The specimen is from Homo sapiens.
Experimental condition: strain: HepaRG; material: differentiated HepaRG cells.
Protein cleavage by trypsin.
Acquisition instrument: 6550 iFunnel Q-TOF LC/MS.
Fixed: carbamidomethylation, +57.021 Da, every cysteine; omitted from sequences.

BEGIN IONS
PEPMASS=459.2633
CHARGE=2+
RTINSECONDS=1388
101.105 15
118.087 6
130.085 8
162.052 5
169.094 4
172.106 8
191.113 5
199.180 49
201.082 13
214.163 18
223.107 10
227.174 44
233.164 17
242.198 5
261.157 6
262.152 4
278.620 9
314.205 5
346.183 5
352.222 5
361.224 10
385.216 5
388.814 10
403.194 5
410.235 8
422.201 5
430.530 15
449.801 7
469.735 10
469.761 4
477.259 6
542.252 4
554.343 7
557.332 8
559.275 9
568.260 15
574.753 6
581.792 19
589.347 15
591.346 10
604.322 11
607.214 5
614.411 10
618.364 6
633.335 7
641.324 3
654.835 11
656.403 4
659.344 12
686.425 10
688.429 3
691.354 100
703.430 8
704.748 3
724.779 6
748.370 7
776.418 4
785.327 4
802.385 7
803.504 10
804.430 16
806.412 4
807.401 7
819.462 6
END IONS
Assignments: 199.180 (a2+), 227.174 (b2+), 262.152 (y2+), 314.205 (b3+), 346.183 (y6++), 361.224 (y3+), 604.322 (y5+), 691.354 (y6+), 804.430 (y7+)
Peptide candidates:
* LISGWVSR 0.98
Modified residues: none; Molecular formula: C42H68N12O11; Mass error: -1.1 ppm; Intensity explained: 36%; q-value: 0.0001; Residues the ladder does not order: G4-W5, S7-R8